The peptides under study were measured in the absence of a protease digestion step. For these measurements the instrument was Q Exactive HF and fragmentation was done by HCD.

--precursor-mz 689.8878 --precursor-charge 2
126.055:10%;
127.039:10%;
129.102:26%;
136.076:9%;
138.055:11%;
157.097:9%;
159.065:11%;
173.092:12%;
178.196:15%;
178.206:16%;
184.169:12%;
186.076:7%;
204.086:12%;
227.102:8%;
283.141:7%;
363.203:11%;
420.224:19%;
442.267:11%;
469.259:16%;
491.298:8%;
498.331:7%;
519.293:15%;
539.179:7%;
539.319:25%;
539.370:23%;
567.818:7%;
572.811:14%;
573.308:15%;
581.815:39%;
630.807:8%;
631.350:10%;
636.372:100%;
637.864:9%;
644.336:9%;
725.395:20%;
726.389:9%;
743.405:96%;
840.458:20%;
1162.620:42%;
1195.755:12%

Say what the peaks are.
y5 at 442.267 | y6 +P at 539.319 | y7 +P at 636.372 | b2 +AT at 173.092 | b6 at 644.336 | b7 +V at 743.405 | b8 +P at 840.458 | b9^2 +P at 469.259 | b12 +PAG at 1162.620 | b12^2 at 581.815 | b13^2 +V at 631.350 | b3-18 at 283.141 | b7-18 at 725.395 | b7-18^2 at 363.203 | b12-18^2 at 572.811 | b12-17^2 at 573.308 | internal GV-28 at 129.102 | internal GV at 157.097 | internal PPPAG at 420.224 | internal PPPAGV at 519.293

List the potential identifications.
ATQTNKVPPPAGVV
Confidence: 0.99